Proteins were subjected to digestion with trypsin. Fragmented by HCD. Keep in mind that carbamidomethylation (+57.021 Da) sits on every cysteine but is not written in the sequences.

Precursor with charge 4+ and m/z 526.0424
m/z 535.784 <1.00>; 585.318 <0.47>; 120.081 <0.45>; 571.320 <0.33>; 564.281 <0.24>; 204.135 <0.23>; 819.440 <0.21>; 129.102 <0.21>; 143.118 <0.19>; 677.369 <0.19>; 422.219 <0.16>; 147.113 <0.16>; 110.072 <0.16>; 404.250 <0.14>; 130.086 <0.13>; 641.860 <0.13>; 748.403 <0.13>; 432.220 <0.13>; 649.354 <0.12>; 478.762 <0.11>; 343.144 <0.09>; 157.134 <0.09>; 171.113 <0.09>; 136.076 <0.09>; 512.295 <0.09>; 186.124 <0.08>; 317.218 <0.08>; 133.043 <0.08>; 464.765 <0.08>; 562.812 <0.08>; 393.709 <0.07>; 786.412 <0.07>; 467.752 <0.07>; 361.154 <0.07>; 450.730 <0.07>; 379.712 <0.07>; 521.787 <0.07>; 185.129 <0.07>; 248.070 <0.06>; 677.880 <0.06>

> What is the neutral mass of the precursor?
2100.140 Da. Working: subtract the proton mass 1.00728 from the m/z, then multiply by 4.

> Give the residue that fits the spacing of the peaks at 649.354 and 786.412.
Subtraction gives 137.058, which matches the residue mass of histidine (H) (137.059).

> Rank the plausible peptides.
AVGQRHHGLNVLAALCSIGK
Match confidence: almost certain, 99%

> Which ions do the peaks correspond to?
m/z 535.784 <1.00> b10^2; 585.318 <0.47> b11^2; 120.081 <0.45> ?; 571.320 <0.33> ?; 564.281 <0.24> y5; 204.135 <0.23> y2; 819.440 <0.21> y8; 129.102 <0.21> y1-18; 143.118 <0.19> a2; 677.369 <0.19> y6; 422.219 <0.16> b8^2; 147.113 <0.16> y1; 110.072 <0.16> Imm-H; 404.250 <0.14> y4; 130.086 <0.13> y1-17; 641.860 <0.13> b12^2; 748.403 <0.13> y7; 432.220 <0.13> ?; 649.354 <0.12> b6; 478.762 <0.11> b9^2; 343.144 <0.09> internal LCS-18; 157.134 <0.09> internal LA-28; 171.113 <0.09> b2; 136.076 <0.09> ?; 512.295 <0.09> b5; 186.124 <0.08> y2-18; 317.218 <0.08> y3; 133.043 <0.08> Imm-C(cam); 464.765 <0.08> ?; 562.812 <0.08> ?; 393.709 <0.07> b7^2; 786.412 <0.07> b7; 467.752 <0.07> ?; 361.154 <0.07> internal LCS; 450.730 <0.07> ?; 379.712 <0.07> ?; 521.787 <0.07> parent-17^4; 185.129 <0.07> internal LA; 248.070 <0.06> internal CS; 677.880 <0.06> ?

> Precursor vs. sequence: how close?
Taking 526.0416 as the calculated m/z, the error equals +1.4 ppm.

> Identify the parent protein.
Gasdermin-D (Gsdmd, Q9D8T2), residues 250 to 269.